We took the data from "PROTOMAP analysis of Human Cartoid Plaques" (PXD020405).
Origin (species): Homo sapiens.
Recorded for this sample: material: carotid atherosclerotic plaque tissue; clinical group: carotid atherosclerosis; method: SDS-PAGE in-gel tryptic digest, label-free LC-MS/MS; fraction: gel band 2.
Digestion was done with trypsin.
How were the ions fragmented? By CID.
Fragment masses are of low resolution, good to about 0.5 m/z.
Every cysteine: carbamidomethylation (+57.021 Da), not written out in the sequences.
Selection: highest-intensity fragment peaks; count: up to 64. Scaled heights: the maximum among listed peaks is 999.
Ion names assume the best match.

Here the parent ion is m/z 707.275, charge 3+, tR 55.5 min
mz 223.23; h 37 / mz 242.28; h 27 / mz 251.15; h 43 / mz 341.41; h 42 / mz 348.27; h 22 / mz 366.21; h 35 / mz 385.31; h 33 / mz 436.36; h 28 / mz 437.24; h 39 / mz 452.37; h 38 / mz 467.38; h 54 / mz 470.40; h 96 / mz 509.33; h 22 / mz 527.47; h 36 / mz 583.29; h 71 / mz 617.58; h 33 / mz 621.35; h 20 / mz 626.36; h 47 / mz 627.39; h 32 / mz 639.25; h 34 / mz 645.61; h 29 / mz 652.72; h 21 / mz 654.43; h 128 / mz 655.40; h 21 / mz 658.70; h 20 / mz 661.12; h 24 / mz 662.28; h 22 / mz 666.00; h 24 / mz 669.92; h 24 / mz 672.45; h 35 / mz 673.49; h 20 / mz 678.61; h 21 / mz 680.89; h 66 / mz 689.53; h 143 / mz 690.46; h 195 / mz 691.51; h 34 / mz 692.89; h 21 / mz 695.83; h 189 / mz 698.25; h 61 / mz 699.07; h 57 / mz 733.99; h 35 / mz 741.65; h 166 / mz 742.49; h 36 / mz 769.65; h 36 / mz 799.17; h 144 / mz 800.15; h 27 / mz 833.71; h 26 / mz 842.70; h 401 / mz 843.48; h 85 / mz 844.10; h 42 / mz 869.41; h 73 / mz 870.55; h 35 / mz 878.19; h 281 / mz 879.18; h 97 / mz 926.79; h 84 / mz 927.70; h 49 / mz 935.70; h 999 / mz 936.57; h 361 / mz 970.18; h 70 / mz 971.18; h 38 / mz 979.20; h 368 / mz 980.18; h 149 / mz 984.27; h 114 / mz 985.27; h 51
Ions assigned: no ion series assigned
Call: no reliable match
Precursor neutral mass: 2118.803 Da